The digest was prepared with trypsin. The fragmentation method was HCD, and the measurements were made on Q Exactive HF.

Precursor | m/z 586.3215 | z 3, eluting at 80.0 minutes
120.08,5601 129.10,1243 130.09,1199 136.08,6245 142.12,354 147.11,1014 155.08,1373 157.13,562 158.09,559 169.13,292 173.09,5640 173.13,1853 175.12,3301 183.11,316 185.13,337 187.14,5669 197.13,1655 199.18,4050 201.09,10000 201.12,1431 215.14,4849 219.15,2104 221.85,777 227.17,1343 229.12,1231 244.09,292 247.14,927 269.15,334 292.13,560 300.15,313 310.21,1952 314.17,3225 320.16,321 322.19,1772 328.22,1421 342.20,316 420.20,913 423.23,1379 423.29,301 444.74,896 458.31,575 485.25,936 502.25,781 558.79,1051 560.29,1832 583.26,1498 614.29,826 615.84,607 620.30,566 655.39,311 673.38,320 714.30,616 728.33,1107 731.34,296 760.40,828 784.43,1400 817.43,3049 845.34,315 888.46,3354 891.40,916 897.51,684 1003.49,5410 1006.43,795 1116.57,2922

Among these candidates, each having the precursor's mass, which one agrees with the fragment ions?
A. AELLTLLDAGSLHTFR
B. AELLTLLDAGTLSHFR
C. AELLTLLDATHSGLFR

The answer is AELLTLLDAGSLHTFR, option A.

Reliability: 0.99
Annotation: y1 175.12; y2 322.19; y3 423.23; y4 560.29; y5 673.38; y6 760.40; y7 817.43; y8 888.46; y8(2+) 444.74; y9 1003.49; y9(2+) 502.25; y10 1116.57; y10(2+) 558.79; b2 201.09; b3 314.17; y1-NH3 158.09; a2 173.09; int LT-CO 187.14; int LT-H2O 197.13; int LL-CO 199.18; int LT 215.14; int LL 227.17; int LD 229.12; int DAG 244.09; int LDA 300.15; int LLT-H2O 310.21; int LLT 328.22; int LLD 342.20; immonium F 120.08
Apparently also in the isolation window: TVVGQITVDMMYGGMR (3+, m/z 586.61): y4 420.20; y5 583.26; y6 714.30; y7 845.34